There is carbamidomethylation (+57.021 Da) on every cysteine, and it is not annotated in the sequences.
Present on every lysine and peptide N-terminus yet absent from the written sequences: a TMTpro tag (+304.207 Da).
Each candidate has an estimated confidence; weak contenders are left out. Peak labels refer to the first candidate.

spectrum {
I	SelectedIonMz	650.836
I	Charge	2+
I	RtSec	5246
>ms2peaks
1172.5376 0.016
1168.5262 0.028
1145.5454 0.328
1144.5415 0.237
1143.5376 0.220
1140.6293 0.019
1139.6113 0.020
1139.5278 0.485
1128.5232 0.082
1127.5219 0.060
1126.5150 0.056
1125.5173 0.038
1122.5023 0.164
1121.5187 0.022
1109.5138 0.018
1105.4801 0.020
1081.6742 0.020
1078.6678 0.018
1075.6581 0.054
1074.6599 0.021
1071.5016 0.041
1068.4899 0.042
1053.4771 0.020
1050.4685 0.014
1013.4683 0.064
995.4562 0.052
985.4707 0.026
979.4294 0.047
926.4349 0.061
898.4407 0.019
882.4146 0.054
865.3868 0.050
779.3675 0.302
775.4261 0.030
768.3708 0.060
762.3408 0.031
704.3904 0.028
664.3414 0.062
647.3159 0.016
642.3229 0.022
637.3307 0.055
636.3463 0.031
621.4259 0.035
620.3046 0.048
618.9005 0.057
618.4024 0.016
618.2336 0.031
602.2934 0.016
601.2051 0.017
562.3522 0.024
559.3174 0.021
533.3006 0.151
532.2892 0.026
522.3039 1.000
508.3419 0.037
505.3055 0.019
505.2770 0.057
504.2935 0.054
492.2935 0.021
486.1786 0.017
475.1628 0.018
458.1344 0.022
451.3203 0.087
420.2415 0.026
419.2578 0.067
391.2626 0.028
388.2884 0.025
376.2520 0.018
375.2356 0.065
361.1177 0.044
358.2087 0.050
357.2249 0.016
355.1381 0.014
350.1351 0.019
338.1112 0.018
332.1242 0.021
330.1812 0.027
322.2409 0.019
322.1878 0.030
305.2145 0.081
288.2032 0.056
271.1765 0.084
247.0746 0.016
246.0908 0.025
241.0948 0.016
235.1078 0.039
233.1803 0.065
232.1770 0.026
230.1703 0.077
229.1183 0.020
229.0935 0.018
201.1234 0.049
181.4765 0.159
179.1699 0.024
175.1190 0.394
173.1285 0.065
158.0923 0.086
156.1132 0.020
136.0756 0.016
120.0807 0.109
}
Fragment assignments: 120.0807 is imm F, 158.0923 is y1-NH3, 173.1285 is int(SI-CO), 175.1190 is y1, 201.1234 is int(SI), 235.1078 is int(FS), 246.0908 is int(NM), 247.0746 is int(MD), 271.1765 is y2-NH3, 288.2032 is y2, 305.2145 is cleaved tag, 332.1242 is int(DFS-H2O), 350.1351 is int(DFS), 357.2249 is y3-H2O, 358.2087 is y3-NH3, 361.1177 is int(NMD), 375.2356 is y3, 391.2626 is a1, 419.2578 is b1, 504.2935 is y4-H2O, 505.2770 is y4-NH3, 505.3055 is a2, 522.3039 is y4, 533.3006 is b2, 620.3046 is y5-NH3, 636.3463 is a3, 637.3307 is y5, 642.3229 is precursor-NH3^2, 647.3159 is b3-NH3, 664.3414 is b3, 762.3408 is b4-NH3, 768.3708 is y6, 779.3675 is b4, 865.3868 is y7-NH3, 882.4146 is y7, 898.4407 is a5, 926.4349 is b5, 985.4707 is a6, 995.4562 is b6-H2O, 1013.4683 is b6
Assignment: NNMDFSIR (prob. 99%)
Modifications: only the fixed ones
Calculated monoisotopic mass: 1299.6566 Da
Cleavages seen: 7 of 7
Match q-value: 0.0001

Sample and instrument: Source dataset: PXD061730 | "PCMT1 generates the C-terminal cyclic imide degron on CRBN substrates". Species in the dataset: Homo sapiens and Mus musculus. Digestion was done with trypsin. Instrument and fragmentation method: Orbitrap Eclipse, HCD.